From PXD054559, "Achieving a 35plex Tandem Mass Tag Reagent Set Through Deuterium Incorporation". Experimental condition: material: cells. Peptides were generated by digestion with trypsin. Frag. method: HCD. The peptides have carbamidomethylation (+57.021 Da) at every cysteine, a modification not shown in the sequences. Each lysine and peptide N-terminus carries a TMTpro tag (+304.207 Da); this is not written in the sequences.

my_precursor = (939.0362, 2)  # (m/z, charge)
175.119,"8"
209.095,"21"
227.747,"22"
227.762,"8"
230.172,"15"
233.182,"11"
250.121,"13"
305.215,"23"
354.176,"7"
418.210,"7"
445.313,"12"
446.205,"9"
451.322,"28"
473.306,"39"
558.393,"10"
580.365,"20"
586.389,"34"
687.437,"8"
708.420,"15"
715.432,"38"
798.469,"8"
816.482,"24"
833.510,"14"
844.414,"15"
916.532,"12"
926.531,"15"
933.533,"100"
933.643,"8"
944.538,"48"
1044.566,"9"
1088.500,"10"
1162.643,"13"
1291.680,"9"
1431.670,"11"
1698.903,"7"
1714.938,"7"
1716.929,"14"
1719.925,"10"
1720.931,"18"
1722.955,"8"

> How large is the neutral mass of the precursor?
1876.058 Da, i.e. (m/z − 1.00728) × 2.

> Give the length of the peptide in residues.
11 residues in total.

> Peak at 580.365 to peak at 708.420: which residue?
Gap: 128.055 | Match: glutamine (Q) | Residue mass: 128.059

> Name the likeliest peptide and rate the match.
1. PALETQPQQEK - near certain

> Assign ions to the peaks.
{"451.322": "y1", "580.365": "y2", "708.420": "y3", "933.533": "y5", "1162.643": "y7", "1291.680": "y8", "473.306": "b2", "586.389": "b3", "715.432": "b4", "816.482": "b5", "944.538": "b6", "1044.566": "y6-NH3", "798.469": "b5-H2O", "926.531": "b6-H2O", "445.313": "a2", "558.393": "a3", "687.437": "a4", "354.176": "int. QPQ", "305.215": "whole tag"}

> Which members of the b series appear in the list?
b2, b3, b4, b5 and b6.

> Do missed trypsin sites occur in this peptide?
No, none.

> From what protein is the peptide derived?
Soluble lamin-associated protein of 75 kDa (FAM169A, Q9Y6X4), residues 405 to 415.

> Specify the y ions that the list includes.
y1, y2, y3, y5, y7 and y8.